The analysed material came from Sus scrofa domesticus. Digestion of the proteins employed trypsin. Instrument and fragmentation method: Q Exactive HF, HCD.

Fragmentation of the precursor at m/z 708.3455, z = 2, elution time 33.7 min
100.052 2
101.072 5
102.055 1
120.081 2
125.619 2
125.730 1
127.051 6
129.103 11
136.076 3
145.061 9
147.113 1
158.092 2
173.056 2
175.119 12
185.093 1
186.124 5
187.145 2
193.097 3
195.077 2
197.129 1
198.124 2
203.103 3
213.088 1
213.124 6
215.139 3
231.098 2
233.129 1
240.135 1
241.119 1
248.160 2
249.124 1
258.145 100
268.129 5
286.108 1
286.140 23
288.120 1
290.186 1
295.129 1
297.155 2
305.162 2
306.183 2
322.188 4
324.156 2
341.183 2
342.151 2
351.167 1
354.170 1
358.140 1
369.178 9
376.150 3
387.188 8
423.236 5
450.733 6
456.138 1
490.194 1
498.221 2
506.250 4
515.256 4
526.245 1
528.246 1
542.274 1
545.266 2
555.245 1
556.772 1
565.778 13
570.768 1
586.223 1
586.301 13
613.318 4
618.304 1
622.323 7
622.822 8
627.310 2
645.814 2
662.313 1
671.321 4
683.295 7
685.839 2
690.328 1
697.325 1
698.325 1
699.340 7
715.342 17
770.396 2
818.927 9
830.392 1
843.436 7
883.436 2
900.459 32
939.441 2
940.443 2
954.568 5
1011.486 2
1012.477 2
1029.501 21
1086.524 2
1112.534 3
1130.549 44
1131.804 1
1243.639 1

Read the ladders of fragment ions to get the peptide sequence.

A neutral mass of 1414.676 Da follows from the precursor at m/z 708.3455 with charge 2+.

The y ladder begins at 19.018 (water plus a proton) and is read from the C-terminus:
y1 175.119: +156.101 = R
y2 322.188: +147.069 = F
y3 423.236: +101.048 = T
y4 586.301: +163.065 = Y
y5 715.342: +129.041 = E
y6 843.436: +128.094 = K
y7 900.459: +57.023 = G
y8 1029.501: +129.042 = E
y9 1130.549: +101.048 = T
y10 1243.639: +113.090 = L/I
From: last y ion; to: whole peptide (MH+); difference: 172.04 = D with the terminal +57.02

Series: b; read from: N-terminus; start: a proton (1.007):
b1 173.056: +172.049 = D with the terminal +57.02
b2 286.140: +113.084 = L/I
b3 387.188: +101.048 = T
b(n) 830.392: +443.204 = residues left unassigned

Match = [Carbamidomethyl]-DLTEGKEYTFR, mass (calc.) = 1414.673 Da. These steps cannot tell L from I.

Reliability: 85%
Peak identities: a(2) 258.145; y(9) 1130.549; y(7) 900.459; b(2) 286.140; y(8) 1029.501; y(5) 715.342; y(4) 586.301; y(9) 2+ 565.778; y(1) 175.119; a(1) 145.061; b(3)-H2O 369.178; b(3) 387.188; y(10) 2+ iso1 622.822; y(10) 2+ 622.323; precursor-H2O 2+ 699.340; y(6) 843.436; y(7) 2+ 450.733; internal GK 186.124; y(3) 423.236; b(2)-H2O 268.129; y(8)-H2O 2+ 506.250; y(2) 322.188; y(10)-H2O 2+ 613.318; y(8) 2+ 515.256; imm. Y 136.076; y(9)-H2O 1112.534; internal LT 215.139; internal TE-CO 203.103; y(8)-NH3 1012.477; internal TE 231.098; imm. F 120.081; y(8)-H2O 1011.486; y(7)-NH3 883.436; y(2)-NH3 305.162; y(1)-NH3 158.092; internal LT-CO 187.145; b(4)-H2O 498.221; b(1) 173.056; b(7) 830.392; internal LT-H2O 197.129; internal TEG 288.120; b(5)-H2O 555.245; y(10) 1243.639; imm. E 102.055; internal TE-H2O 213.088; internal TF 249.124; y(9)-H2O 2+ 556.772; y(5)-H2O 697.325